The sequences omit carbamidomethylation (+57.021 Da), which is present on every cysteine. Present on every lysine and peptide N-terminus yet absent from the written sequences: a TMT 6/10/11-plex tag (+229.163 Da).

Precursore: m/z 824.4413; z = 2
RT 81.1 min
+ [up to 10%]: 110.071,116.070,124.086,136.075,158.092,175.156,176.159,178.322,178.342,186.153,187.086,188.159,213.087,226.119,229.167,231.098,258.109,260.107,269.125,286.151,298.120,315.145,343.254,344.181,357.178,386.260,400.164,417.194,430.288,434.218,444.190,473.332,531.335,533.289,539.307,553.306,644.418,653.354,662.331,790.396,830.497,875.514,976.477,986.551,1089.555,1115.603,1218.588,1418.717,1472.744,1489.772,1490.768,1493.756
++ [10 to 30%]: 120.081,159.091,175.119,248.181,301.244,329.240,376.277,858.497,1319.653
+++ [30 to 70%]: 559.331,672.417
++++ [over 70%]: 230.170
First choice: VTEIWQEVMQR
Posterior probability: 99%
Other possibilities: none found
Modifications: only the fixed ones; Chemical formula: C70[13C]4H119N18[15N]O21S; Calculated monoisotopic mass: 1646.8653 Da; Error: +1.7 ppm; Share of listed intensity explained: 69%; Cleavages seen: 9 of 10; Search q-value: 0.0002; Source protein: Extracellular superoxide dismutase [Cu-Zn] (SOD3, P08294); Species: Homo sapiens; Measured neutral mass: 1646.868 Da
Peaks accounted for: 230.17: tag ion, 559.33: b3, 672.42: b4, 175.12: y1, 159.09: imm. W, 301.24: a1, 329.24: b1, 858.50: b5, 1319.65: y10, 315.15: internal WQ, 430.29: b2, 533.29: y4, 1115.60: b7, 976.48: y7, 1089.56: y8, 286.15: y2-NH3, 231.10: internal TE, 444.19: internal WQE, 258.11: internal QE, 644.42: a4, 531.34: a3, 986.55: b6, 213.09: internal TE-H2O, 434.22: y3, 417.19: y3-NH3, 1218.59: y9, 158.09: y1-NH3, 357.18: internal QEV, 790.40: y6, 260.11: internal MQ, 662.33: y5, 830.50: a5, 344.18: internal TEI

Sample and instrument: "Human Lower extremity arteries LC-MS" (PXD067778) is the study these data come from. The sample was sourced from Homo sapiens. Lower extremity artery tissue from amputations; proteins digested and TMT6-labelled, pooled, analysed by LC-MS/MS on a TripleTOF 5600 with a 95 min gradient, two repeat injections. Sample conditions: material: lower extremity artery. The peptides result from digestion with trypsin. The spectra come from TripleTOF 5600, and fragmentation was by HCD.